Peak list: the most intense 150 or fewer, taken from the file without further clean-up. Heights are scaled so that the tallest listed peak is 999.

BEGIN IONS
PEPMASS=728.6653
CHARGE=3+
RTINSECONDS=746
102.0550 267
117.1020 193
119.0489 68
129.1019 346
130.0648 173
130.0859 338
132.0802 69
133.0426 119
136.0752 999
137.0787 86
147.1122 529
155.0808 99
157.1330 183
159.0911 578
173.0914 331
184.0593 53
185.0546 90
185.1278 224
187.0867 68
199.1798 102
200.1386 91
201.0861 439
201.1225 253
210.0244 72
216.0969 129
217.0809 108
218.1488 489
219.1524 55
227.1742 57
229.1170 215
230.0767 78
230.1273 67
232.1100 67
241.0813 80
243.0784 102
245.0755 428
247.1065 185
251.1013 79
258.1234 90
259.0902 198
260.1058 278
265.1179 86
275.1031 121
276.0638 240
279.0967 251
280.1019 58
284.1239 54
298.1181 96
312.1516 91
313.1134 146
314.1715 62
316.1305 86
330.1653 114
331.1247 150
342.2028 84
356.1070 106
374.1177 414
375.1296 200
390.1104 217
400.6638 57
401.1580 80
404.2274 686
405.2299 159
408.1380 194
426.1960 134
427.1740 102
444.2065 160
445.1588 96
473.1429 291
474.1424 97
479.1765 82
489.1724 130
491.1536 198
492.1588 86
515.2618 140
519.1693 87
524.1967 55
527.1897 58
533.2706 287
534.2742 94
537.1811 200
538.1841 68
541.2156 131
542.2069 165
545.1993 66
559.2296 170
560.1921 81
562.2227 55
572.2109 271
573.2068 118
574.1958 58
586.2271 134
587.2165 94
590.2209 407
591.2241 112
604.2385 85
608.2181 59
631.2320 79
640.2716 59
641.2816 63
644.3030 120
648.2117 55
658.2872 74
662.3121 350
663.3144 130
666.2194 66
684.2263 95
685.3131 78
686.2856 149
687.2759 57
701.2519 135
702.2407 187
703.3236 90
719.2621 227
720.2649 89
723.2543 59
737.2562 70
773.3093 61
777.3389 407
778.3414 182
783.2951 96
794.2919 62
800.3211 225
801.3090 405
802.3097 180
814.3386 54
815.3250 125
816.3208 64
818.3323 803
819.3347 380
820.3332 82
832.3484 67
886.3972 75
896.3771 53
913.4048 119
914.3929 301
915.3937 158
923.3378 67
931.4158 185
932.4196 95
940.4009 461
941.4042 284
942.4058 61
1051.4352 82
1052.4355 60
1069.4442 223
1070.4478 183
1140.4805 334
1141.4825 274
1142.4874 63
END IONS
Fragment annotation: 102.0550: immonium E | 129.1019: y(1)-H2O | 130.0859: y(1)-NH3 | 133.0426: immonium C(cam) | 136.0752: immonium Y | 137.0787: immonium Y iso1 | 147.1122: y(1) | 157.1330: int IA-CO | 159.0911: immonium W | 173.0914: int AE-CO | 185.1278: int IA | 199.1798: int II-CO | 200.1386: y(2)-H2O | 201.0861: int AE | 201.1225: y(2)-NH3 | 216.0969: int NT | 217.0809: int DE-CO | 218.1488: y(2) | 219.1524: y(2) iso1 | 227.1742: int II | 229.1170: int LD | 230.0767: int DN | 230.1273: int WA-CO | 232.1100: a(2) | 241.0813: int EE-H2O | 245.0755: int DE | 251.1013: int YD-CO | 258.1234: int WA | 259.0902: int EE | 260.1058: b(2) | 276.0638: int C[+57.0215]D | 279.0967: int YD | 280.1019: int YD iso1 | 298.1181: int EW-H2O | 312.1516: int TLD-H2O | 313.1134: int DNT-H2O | 314.1715: int IAE | 316.1305: int EW | 330.1653: int TLD | 331.1247: int DNT | 342.2028: int LDI | 356.1070: int DEE-H2O | 374.1177: int DEE | 375.1296: b(3) | 404.2274: y(3) | 405.2299: y(3) iso1 | 408.1380: int EYD | 444.2065: int DNTL | 479.1765: int AEYD | 489.1724: b(4) | 491.1536: int C[+57.0215]DNT | 492.1588: int C[+57.0215]DNT iso1 | 515.2618: y(4)-H2O | 533.2706: y(4) | 534.2742: y(4) iso1 | 537.1811: int EYDE | 538.1841: int EYDE iso1 | 562.2227: a(5) | 572.2109: b(5)-H2O | 590.2209: b(5) | 591.2241: b(5) iso1 | 644.3030: y(5)-H2O | 662.3121: y(5) | 663.3144: y(5) iso1 | 686.2856: b(6)-NH3 | 777.3389: y(6) | 778.3414: y(6) iso1 | 800.3211: b(7)-H2O | 801.3090: b(7)-NH3 | 802.3097: b(7)-NH3 iso1 | 818.3323: b(7) | 819.3347: b(7) iso1 | 820.3332: b(7) iso2 | 913.4048: b(8)-H2O | 914.3929: b(8)-NH3 | 915.3937: b(8)-NH3 iso1 | 931.4158: b(8) | 932.4196: b(8) iso1 | 940.4009: y(7) | 941.4042: y(7) iso1 | 942.4058: y(7) iso2 | 1051.4352: y(8)-H2O | 1052.4355: y(8)-H2O iso1 | 1069.4442: y(8) | 1070.4478: y(8) iso1 | 1140.4805: y(9) | 1141.4825: y(9) iso1 | 1142.4874: y(9) iso2
Top candidate: VC[+57.0215]DNTLDIIAEYDEEWAK (confidence 0.99)
Modified residues: carbamidomethylation on C2 | Chemical formula: C95H142N22O35S | Monoisotopic mass: 2182.9729 Da | Precursor mass error: +0.6 ppm | Matched intensity: 76% | Organism: Mus musculus | Precursor neutral mass: 2182.974 Da | Residues whose order the peaks leave open: V1-C2, L6-D7

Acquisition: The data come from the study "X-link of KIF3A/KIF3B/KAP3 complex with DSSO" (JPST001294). Species of origin: Mus musculus. Recorded for this sample: material: purified KIF3A/KIF3B/KAP3 protein complex; treatment: cross-linked with DSSO. The protein sample was treated with trypsin for digestion. Instrument and fragmentation method: Q Exactive, HCD.